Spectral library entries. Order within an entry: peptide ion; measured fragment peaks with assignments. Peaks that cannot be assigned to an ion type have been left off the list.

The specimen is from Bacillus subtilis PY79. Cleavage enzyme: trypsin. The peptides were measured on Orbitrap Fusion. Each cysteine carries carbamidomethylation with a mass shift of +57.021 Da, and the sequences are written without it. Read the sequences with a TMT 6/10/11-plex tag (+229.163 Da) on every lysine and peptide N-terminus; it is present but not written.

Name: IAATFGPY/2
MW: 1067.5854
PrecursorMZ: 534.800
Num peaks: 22
120.081 304 imm(F)
136.076 62 imm(Y)
155.082 207 GP internal
182.081 24 y1
230.170 384 cleaved tag
279.134 894 y2
315.260 225 a1
336.156 115 y3
343.255 355 b1
386.297 52 a2
414.292 469 b2
457.335 92 a3
485.330 693 b3
558.383 177 a4
568.367 421 b4-H2O
586.378 999 b4
705.451 233 a5
715.436 163 b5-H2O
733.447 283 b5
762.473 34 a6
772.458 22 b6-H2O
790.468 601 b6
Certainty: 99%